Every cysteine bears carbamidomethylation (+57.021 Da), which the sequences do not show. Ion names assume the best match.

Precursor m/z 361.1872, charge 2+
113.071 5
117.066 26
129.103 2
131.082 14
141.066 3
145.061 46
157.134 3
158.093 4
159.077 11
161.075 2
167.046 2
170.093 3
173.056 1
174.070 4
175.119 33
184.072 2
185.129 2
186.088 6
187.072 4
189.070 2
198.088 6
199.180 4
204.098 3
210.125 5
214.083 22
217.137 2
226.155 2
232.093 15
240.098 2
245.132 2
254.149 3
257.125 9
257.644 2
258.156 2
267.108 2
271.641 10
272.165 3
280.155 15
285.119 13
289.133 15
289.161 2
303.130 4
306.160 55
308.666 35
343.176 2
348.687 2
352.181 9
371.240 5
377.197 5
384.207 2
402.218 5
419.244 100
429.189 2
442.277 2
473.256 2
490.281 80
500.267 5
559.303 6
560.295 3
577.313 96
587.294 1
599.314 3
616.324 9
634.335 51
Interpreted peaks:
m/z 175.12: y1 +R
m/z 306.16: y2 +M
m/z 419.24: y3 +I
m/z 490.28: y4 +A
m/z 577.31: y5 +S
m/z 289.16: y5²⁺
m/z 634.34: y6 +G
m/z 145.06: b2 +SG
m/z 232.09: b3 +S
m/z 303.13: b4 +A
m/z 158.09: y1-NH3
m/z 289.13: y2-NH3
m/z 402.22: y3-NH3
m/z 473.26: y4-NH3
m/z 559.30: y5-H2O
m/z 280.16: y5-H2O²⁺
m/z 616.32: y6-H2O
m/z 308.67: y6-H2O²⁺
m/z 214.08: b3-H2O
m/z 285.12: b4-H2O
m/z 117.07: a2
m/z 204.10: a3
m/z 352.18: p-H2O²⁺
m/z 131.08: internal-SA-CO
m/z 141.07: internal-SA-H2O
m/z 157.13: internal-AI-CO
m/z 159.08: internal-SA
m/z 185.13: internal-AI
m/z 217.14: internal-IM-CO
m/z 245.13: internal-IM
Suggested sequence: SGSAIMR [99%]
Molecular formula: C28H52N10O10S
Theoretical neutral mass: 720.3589 Da
Precursor mass error: +1.4 ppm

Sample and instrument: The sample was obtained from Homo sapiens. The technique used to fragment the peptides was HCD.